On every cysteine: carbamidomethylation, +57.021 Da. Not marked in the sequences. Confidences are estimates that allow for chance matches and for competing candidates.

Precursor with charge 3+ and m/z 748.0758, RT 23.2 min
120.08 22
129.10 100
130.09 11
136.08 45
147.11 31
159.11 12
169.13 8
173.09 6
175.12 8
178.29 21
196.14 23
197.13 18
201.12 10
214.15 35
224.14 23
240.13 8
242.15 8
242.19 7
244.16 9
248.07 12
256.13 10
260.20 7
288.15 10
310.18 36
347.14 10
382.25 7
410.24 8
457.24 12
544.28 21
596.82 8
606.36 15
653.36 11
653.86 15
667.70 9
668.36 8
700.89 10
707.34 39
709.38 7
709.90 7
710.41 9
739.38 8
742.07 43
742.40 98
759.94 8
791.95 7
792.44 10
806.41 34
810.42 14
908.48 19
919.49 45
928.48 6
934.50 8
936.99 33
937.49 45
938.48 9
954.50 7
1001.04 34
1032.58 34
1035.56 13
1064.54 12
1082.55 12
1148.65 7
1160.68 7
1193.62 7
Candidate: QLKGPVSDQEKLLVYSFYK (confidence 99%)
PTMs: none | Precursor mass error: +0.5 ppm | Organism: Mus musculus | Stretches of unproven order: Q1-L2, P5-V6, S7-D8, Q9-E10
What each peak is: imm. F = 120.08, y1-H2O = 129.10, y1-NH3 = 130.09, imm. Y = 136.08, y1 = 147.11, int PV-CO = 169.13, int PV = 197.13, a2 = 214.15, b2-H2O = 224.14, b2 = 242.15, int LK = 242.19, y2 = 310.18, int KGPV = 382.25, b4-NH3 = 410.24, y3 = 457.24, y4 = 544.28, b11-H2O^2+ = 596.82, b6-NH3 = 606.36, b12-H2O^2+ = 653.36, b12-NH3^2+ = 653.86, y17^3+ = 667.70, y5 = 707.34, y11^2+ = 709.38, b13-H2O^2+ = 709.90, b13-H2O^2+ 13C = 710.41, precursor-H2O^3+ = 742.07, precursor-NH3^3+ = 742.40, b14-NH3^2+ = 759.94, y6 = 806.41, y13^2+ = 810.42, y15^2+ = 908.48, y7 = 919.49, y16-NH3^2+ = 928.48, y16^2+ = 936.99, y16^2+ 13C = 937.49, y17^2+ = 1001.04, y8 = 1032.58, b10-H2O = 1064.54, b10 = 1082.55, y9 = 1160.68, b11-NH3 = 1193.62

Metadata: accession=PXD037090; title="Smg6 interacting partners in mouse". The sample material stems from Mus musculus. Sample conditions: material: chromatoid body from testis; genotype: control (Smg6 floxed, Ngn3-Cre negative); extract: DDX4 immunoprecipitation (chromatoid body isolation). The digest was prepared with trypsin. Run on LTQ Orbitrap Elite, fragmented with HCD.